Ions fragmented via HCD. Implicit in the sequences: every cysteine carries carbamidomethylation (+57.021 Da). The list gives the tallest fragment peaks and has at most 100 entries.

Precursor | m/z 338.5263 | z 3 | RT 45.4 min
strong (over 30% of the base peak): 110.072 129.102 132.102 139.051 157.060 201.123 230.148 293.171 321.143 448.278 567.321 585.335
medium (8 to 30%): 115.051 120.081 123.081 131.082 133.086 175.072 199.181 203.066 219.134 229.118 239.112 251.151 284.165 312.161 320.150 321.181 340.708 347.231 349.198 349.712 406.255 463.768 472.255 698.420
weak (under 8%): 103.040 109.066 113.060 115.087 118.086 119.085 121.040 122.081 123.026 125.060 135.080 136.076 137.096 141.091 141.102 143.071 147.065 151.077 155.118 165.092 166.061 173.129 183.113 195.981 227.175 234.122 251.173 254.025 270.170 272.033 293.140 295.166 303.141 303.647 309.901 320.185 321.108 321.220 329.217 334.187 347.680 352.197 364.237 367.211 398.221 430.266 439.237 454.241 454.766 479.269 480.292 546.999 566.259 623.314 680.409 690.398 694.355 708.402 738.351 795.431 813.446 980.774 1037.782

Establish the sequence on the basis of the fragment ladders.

The neutral mass calculated from the precursor m/z 338.5263 and charge 3+ is 1012.557 Da.

With water plus a proton (19.018) as the starting point, the y ladder from the C-terminus reads:
y1 132.102: +113.084 = L/I
y2 219.134: +87.032 = S
y3 347.231: +128.097 = K
y4 448.278: +101.047 = T
y5 585.335: +137.057 = H
y6 698.420: +113.085 = L/I
End of the y ladder to MH+: 315.14 = a gap, left open

b series from the N-terminal end, starting value H+ (1.007):
b2 203.066: +202.059 = possibly A + M, or D + S (order not shown)
b ion 795.431: +592.365 = a gap, left open
The whole peptide (MH+ - H2O) lies 200.12 above the last b ion, matching possibly L/I + S, or T + V (order not shown)

Between the cleavages of b 203.066 and y 698.420, by the precursor mass: 113.09 = L/I

From these steps alone: (202.059 Da)LLHTKSL. L stands for leucine or isoleucine, which have the same mass.

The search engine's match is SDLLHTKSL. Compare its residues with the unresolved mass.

202.059 = SD (calculated 202.059)
The peptide's calculated mass is 1012.555 Da.

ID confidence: very high, 99%
Interpreted peaks: {"110.072": "imm. H", "132.102": "y1", "175.072": "a2", "199.181": "LL-CO internal", "201.123": "y2-H2O", "203.066": "b2", "219.134": "y2", "227.175": "LL internal", "229.118": "DL internal", "230.148": "TK internal", "239.112": "HT internal", "251.151": "LH internal", "284.165": "y5-H2O++", "293.171": "y5++", "329.217": "y3-H2O", "334.187": "LHT-H2O internal", "340.708": "y6-H2O++", "347.231": "y3", "349.198": "HTK-H2O internal", "349.712": "y6++", "352.197": "LHT internal", "364.237": "LLH internal", "367.211": "HTK internal", "398.221": "b7++", "406.255": "y7++", "430.266": "y4-H2O", "448.278": "y4", "454.241": "HTKS internal", "454.766": "y8-H2O++", "463.768": "y8++", "480.292": "LHTK internal", "567.321": "y5-H2O", "585.335": "y5", "680.409": "y6-H2O", "698.420": "y6", "795.431": "b7"}